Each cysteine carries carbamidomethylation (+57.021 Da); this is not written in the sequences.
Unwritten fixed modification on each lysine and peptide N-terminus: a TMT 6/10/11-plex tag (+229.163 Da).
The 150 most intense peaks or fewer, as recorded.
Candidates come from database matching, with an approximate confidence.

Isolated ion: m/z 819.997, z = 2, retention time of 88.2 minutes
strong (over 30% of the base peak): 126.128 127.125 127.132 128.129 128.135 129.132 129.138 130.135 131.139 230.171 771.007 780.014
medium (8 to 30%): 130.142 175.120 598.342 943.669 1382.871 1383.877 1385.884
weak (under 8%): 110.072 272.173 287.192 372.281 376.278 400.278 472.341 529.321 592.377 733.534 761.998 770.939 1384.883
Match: GLES[+79.9663]PLKK - firm, 99%
Modified residues: phosphorylation on S4
Molecular formula: C63[13C]12H131N13[15N]3O21P
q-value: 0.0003
Protein match: Phosphatidylinositide phosphatase SAC2 (Inpp5f, Q8CDA1)
Measured neutral mass: 1637.979 Da
Residues the ladder does not order: P5-L6
Ions assigned: [(771.007, "prec-H3PO4 2+"), (129.138, "tag reporter"), (127.132, "tag reporter"), (127.125, "tag reporter"), (129.132, "tag reporter"), (230.171, "tag ion"), (130.135, "tag reporter"), (131.139, "tag reporter"), (126.128, "tag reporter"), (128.135, "tag reporter"), (128.129, "tag reporter"), (598.342, "b4-H3PO4"), (130.142, "tag reporter"), (943.669, "y4"), (733.534, "y2"), (376.278, "y1"), (472.341, "y4 2+"), (529.321, "b3"), (372.281, "a2"), (400.278, "b2"), (287.192, "b1")]

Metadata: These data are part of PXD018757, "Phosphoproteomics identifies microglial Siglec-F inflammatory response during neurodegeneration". The sample under study is from Mus musculus. Sample conditions: method: TMT labelled, phosphopeptide enrichment, LC-MS/MS. Digestion of the proteins employed trypsin. For these spectra the fragmentation method was HCD.